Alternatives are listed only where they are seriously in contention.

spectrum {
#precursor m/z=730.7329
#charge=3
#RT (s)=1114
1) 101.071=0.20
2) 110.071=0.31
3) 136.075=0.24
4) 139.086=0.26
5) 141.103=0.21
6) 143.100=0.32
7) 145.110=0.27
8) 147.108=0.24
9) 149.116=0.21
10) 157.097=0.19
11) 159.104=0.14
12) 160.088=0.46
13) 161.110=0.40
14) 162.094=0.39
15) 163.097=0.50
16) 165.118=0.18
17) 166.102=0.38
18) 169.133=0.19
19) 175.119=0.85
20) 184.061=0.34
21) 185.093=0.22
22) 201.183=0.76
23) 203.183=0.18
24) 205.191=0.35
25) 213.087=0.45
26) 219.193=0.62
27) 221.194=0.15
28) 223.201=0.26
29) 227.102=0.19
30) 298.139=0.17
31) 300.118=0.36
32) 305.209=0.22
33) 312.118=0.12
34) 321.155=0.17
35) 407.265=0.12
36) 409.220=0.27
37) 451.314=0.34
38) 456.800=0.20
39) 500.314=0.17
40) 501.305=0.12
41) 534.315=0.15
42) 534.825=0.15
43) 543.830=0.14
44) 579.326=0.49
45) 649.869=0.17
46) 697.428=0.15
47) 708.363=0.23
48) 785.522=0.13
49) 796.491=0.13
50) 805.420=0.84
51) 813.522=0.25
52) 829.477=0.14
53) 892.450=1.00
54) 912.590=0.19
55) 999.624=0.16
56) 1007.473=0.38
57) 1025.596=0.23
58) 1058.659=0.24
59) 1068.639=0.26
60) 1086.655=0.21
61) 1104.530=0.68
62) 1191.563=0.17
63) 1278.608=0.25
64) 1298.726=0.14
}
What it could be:
1. (+304.21)-GRPVVVSSPDSPEAVAYR	0.99
Mods: an iTRAQ 8-plex tag on the N-terminus
Chemical formula: C89[13C]7H156N27[15N]O30
Precursor error: +1.0 ppm
Bond coverage: 11 of 17
Protein match: Iron-sulfur cluster transfer protein NUBPL (A0A3Q1G2K9)
Residues: 294-311
Measured neutral mass: 2189.177 Da
Order taken from the database: G1-V5, A14-V15, A16-Y17
Matched peaks: 175.119 y1 | 409.220 y3 | 579.326 y5 | 708.363 y6 | 805.420 y7 | 892.450 y8 | 1007.473 y9 | 1104.530 y10 | 1191.563 y11 | 1278.608 y12 | 813.522 b5 | 407.265 b5(2+) | 912.590 b6 | 456.800 b6(2+) | 999.624 b7 | 500.314 b7(2+) | 1086.655 b8 | 543.830 b8(2+) | 1298.726 b10 | 649.869 b10(2+) | 321.155 y2-NH3 | 501.305 b2-NH3 | 697.428 b4-NH3 | 796.491 b5-NH3 | 1068.639 b8-H2O | 534.825 b8-H2O(2+) | 1058.659 a8 | 157.097 int(SP-CO) | 185.093 int(SP) | 213.087 int(PD) | 227.102 int(PE) | 298.139 int(PEA) | 300.118 int(SPD) | 136.075 Y immonium

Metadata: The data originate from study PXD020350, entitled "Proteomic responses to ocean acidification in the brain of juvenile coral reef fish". The sample comes from Acanthochromis polyacanthus. The study examines how elevated CO2 (short-term, long-term developmental and inter-generational exposure) affects the brain proteome of 5-week-old juvenile spiny damselfish whose parents were either behaviourally sensitive or tolerant to elevated CO2. Pools of three brains per treatment and parental phenotype were labelled with iTRAQ 8-plex, giving two experiments (two family lines) each mixing four CO2 treatments for two parental phenotypes. Conditions of this sample: material: whole brain; time: juvenile, 5 weeks old; extract: protein, tryptic peptides, SCX fractionated; mixed channels: control and elevated CO2 (short-term, long-term, inter-generational) for sensitive and tolerant parental phenotypes. The protease used was trypsin. Tandem mass spectra were obtained on Q Exactive HF.